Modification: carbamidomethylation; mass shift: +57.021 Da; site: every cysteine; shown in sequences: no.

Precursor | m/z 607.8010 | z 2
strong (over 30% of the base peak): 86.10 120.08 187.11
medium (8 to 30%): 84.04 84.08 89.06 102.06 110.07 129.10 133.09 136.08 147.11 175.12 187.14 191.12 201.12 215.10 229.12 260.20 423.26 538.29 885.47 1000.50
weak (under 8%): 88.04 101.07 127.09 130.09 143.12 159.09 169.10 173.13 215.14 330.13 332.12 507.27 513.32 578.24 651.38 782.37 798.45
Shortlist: {"DVDSFIDYLK": "99%"}
Modified residues: none; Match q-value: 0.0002; Observed mass: 1213.587 Da
Fragment matches: {"84.08": "Imm-K-NH3", "86.10": "Imm-L/I", "88.04": "a1", "120.08": "Imm-F", "129.10": "y1-H2O", "130.09": "y1-NH3", "136.08": "Imm-Y", "147.11": "y1", "187.11": "a2", "201.12": "int ID-CO", "215.10": "b2", "229.12": "int ID", "260.20": "y2", "330.13": "b3", "423.26": "y3", "538.29": "y4", "651.38": "y5", "798.45": "y6", "885.47": "y7", "1000.50": "y8"}

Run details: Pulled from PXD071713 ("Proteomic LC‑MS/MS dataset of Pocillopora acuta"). Biological source: Pocillopora acuta. Pools of 10 larvae extracted with TFA and neutralised with Tris, reduced (TCEP), alkylated (chloroacetamide), trypsin-digested and C18-desalted. NanoLC on CSH C18 with a 45 min gradient, Q Exactive HF, positive ESI, Top20 DDA. Conditions of this sample: material: whole larvae (pool of 10); time: stage 4 settler. Digested with trypsin. The instrument in this experiment was Q Exactive HF; ions were fragmented by HCD.